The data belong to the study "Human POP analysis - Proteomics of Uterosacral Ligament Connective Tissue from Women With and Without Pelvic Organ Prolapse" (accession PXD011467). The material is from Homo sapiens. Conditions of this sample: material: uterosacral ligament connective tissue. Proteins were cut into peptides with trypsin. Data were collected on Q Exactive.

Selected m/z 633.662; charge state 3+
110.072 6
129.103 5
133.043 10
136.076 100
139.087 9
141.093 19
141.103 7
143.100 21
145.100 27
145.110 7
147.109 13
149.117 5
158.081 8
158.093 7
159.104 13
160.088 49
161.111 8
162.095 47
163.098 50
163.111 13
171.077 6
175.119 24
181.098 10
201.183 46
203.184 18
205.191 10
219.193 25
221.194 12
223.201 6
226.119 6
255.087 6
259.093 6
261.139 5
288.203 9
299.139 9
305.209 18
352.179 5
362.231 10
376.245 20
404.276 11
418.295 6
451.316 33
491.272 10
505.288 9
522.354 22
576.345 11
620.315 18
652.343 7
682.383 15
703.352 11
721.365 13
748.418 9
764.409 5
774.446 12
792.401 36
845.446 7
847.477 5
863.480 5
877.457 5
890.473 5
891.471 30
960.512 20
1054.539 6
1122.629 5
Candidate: (+304.21)-AEDTAVYYC(+57.02)AK(+304.21)
Assignment confidence: high, 99%
Chemical formula: C70[13C]14H131N19[15N]2O26S; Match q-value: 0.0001; Observed mass: 1897.964 Da; Residues the ladder does not order: none
Matched peaks: 133.043 (immonium C(cam)); 136.076 (immonium Y); 305.209 (whole tag); 376.245 (b1); 451.316 (y1); 505.288 (b2); 522.354 (y2); 620.315 (b3); 682.383 (y3); 703.352 (b4-H2O); 721.365 (b4); 764.409 (a5); 792.401 (b5); 845.446 (y4); 863.480 (a6); 891.471 (b6); 1054.539 (b7)